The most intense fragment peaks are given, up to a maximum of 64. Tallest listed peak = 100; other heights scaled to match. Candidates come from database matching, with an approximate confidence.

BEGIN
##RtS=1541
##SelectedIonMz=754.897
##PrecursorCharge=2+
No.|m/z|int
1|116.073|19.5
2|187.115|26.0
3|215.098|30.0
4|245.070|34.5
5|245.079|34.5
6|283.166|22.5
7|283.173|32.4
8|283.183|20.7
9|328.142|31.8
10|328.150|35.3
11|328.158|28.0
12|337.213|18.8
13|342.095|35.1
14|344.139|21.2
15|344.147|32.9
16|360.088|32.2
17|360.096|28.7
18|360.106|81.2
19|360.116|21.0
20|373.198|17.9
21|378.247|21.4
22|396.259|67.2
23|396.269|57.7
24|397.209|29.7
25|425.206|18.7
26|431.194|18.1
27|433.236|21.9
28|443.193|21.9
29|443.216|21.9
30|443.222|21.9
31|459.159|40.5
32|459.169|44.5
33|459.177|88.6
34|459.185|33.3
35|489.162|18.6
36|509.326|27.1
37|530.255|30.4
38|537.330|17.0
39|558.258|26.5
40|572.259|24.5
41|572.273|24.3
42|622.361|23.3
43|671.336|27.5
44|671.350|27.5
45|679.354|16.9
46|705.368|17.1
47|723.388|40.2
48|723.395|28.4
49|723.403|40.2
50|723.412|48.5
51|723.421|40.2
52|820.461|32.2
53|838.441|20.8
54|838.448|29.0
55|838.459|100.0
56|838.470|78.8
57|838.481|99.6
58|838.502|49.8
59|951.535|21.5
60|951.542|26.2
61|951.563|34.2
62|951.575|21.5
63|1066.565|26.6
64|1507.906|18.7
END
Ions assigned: y8 (838.470); b4 (459.169); y7-H2O (723.403); y3-H2O (328.150); b3 (344.147); y8-H2O (820.461); b6 (671.336); b10 (1066.565); y9 (951.542); y4 (443.216); y4-H2O (425.206); y13++ (705.368)
Peptide call: VDEDVLPGKLPETP (highly likely, 90%)
Mods: none
Monoisotopic mass: 1507.7770 Da
Matched intensity: 19%
Backbone bonds with an ion: 6 of 13
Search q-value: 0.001
Source protein: Glycoprotein integral membrane protein 1 (GINM1, Q9NU53)
Position in protein: 216-229
Taxon: Homo sapiens
Observed mass: 1507.779 Da
Residues whose order the peaks leave open: D2-E3, P7-L10, P11-P14

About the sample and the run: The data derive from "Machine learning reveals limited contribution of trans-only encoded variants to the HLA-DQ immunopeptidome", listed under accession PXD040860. Organism(s): Homo sapiens. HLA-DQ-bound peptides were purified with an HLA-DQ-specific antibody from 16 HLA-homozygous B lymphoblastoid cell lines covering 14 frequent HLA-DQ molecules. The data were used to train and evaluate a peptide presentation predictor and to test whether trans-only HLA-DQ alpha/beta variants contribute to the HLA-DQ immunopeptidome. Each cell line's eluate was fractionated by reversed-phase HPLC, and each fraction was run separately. Sample conditions: run type: fraction series; strain: IHW09043; material: HLA-homozygous B lymphoblastoid cells; medium: RPMI with 15% fetal bovine serum and sodium pyruvate; extract: HLA-DQ-bound peptides (SPVL3 antibody affinity eluate); fraction: RP-HPLC fraction 21. The peptides were not produced by a protease digestion step. The measurements were made on TripleTOF 5600.